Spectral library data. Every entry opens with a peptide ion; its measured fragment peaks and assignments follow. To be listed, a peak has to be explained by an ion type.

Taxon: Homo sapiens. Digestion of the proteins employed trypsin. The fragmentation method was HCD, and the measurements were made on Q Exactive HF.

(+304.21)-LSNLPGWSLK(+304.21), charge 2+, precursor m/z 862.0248
305.215 22 whole tag
390.304 18 a1
418.299 40 b1
451.320 50 y1
505.331 15 b2
564.405 19 y2
591.379 7 a3
601.364 6 b3-H2O
619.374 75 b3
651.437 30 y3
704.464 36 a4
732.459 68 b4
837.514 7 y4
853.511 6 p-NH3^2
886.534 8 b6
894.541 9 y5
973.582 6 y6-H2O
991.592 100 y6
1044.617 7 a7
1072.613 8 b7
1104.676 8 y7
1159.646 6 b8
1305.754 9 y9
How sure: near certain

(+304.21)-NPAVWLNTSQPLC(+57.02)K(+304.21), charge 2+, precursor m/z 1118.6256
268.166 6 internal PAV
305.215 12 whole tag
391.263 12 a1
419.258 82 b1
451.321 24 y1
454.246 4 internal PAVW
516.311 7 b2
559.353 11 a3
567.330 4 internal PAVWL
587.348 48 b3
611.352 28 y2
658.422 14 a4
686.417 65 b4
724.435 4 y3
821.489 100 y4
844.501 7 a5
872.497 23 b5
932.523 9 y5-NH3
949.549 5 y5
985.581 15 b6
1036.581 11 y6
1099.625 7 b7
1110.115 4 p-NH3^2
1137.628 9 y7
1200.675 4 b8
1251.672 12 y8
1364.756 8 y9
1397.750 4 b10-H2O
1415.761 5 b10
1550.834 9 y10
1817.995 4 y13
How sure: near certain